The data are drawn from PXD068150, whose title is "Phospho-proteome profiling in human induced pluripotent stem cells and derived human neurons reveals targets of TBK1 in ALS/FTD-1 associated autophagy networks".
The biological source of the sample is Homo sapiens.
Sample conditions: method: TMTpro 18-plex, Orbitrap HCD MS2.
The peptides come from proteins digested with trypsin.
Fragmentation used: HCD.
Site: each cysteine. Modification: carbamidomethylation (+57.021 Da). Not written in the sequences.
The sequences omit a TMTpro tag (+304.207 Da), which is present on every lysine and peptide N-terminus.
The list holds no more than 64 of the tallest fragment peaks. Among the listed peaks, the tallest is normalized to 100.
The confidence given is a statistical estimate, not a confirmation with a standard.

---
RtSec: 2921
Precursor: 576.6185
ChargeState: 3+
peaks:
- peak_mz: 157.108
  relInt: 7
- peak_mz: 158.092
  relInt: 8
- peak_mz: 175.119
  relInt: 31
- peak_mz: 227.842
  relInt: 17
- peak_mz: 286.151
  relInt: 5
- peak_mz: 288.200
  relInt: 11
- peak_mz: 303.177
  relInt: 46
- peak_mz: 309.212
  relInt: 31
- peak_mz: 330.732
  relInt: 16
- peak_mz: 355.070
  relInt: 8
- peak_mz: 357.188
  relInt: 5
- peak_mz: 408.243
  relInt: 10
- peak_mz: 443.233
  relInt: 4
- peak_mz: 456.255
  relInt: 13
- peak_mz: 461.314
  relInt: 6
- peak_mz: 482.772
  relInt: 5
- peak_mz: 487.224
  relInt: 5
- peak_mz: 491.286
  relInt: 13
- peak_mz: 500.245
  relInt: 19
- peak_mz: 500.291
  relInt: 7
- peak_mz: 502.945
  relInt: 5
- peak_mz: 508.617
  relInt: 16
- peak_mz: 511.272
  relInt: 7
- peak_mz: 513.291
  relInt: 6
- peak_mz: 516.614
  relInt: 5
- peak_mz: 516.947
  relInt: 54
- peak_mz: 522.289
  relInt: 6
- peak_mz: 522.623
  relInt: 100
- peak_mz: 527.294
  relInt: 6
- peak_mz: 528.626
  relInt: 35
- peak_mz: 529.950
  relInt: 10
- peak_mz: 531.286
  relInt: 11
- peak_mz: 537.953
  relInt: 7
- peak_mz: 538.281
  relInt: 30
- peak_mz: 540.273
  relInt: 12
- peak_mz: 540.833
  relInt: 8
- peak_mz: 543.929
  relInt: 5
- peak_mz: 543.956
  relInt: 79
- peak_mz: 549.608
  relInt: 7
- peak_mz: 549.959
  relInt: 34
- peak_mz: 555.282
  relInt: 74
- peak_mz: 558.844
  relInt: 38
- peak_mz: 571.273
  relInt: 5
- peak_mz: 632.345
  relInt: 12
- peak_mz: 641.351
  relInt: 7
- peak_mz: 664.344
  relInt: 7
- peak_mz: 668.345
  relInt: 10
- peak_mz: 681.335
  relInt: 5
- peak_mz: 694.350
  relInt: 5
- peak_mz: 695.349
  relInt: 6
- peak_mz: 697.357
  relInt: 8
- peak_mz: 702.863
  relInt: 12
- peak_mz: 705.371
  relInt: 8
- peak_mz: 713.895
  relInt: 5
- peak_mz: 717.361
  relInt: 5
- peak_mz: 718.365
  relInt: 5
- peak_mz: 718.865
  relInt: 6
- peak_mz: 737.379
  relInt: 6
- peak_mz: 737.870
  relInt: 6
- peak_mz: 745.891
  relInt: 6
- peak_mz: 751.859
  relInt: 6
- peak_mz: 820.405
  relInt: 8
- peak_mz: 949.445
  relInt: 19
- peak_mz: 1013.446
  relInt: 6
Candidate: RRES[Phospho]M[Oxidation]HVEQR
Assignment confidence: near certain, 99%
Runners-up: n/a
Modifications: phosphorylation on S4 and oxidation on M5
Precursor error: +4.5 ppm
Explained intensity: 34%
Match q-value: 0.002
Measured neutral mass: 1726.834 Da
Stretches of unproven order: E3-M5, V7-E8
Peak labels: 157.108 y(1)-H2O, 158.092 y(1)-NH3, 175.119 y(1), 286.151 y(2)-NH3, 303.177 y(2), 309.212 b(2)^2, 408.243 b(4)-H3PO4^2, 461.314 b(1), 531.286 y(4), 543.956 parent-H3PO4^3, 555.282 parent-CH4SO^3, 664.344 b(8)-H3PO4^2, 668.345 y(5), 1013.446 y(8)-H3PO4